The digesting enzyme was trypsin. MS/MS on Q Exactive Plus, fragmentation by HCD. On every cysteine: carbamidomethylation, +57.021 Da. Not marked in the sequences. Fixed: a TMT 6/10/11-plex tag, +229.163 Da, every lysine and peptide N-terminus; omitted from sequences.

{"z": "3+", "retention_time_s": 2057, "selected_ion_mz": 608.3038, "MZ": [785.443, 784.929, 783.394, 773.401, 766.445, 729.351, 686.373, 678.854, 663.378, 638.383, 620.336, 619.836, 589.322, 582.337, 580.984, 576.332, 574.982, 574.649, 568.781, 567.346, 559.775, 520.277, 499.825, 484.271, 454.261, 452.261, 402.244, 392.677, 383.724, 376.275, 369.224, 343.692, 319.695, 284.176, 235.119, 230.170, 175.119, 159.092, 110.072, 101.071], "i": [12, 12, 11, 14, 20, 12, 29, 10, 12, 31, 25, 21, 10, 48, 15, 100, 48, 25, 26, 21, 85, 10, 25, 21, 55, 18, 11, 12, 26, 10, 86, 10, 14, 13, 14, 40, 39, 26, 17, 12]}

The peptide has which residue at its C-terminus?
That is arginine (R).

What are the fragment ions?
175.119 y1 +R
369.224 y3 +PP
392.677 y6++ +PHT[Phospho]
454.261 b2 +SH
567.346 b3 +I
284.176 b3++
638.383 b4 +A
319.695 b4++
766.445 b5 +Q
383.724 b5++
520.277 b7++ +WS
452.261 y4-H3PO4
589.322 y5-H3PO4
686.373 y6-H3PO4
343.692 y6-H3PO4++
773.401 y7-H3PO4
678.854 b10-H3PO4++
235.119 PH internal
101.071 immonium Q
110.072 immonium H
159.092 immonium W
230.170 whole tag

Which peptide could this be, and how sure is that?
SHIAQWSPHT[Phospho]PPR
Confidence: almost certain
Also possible: none found

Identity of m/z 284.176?
m/z 284.176 is identified as b3++, representing the first 3 residues (SHI), charge 2+.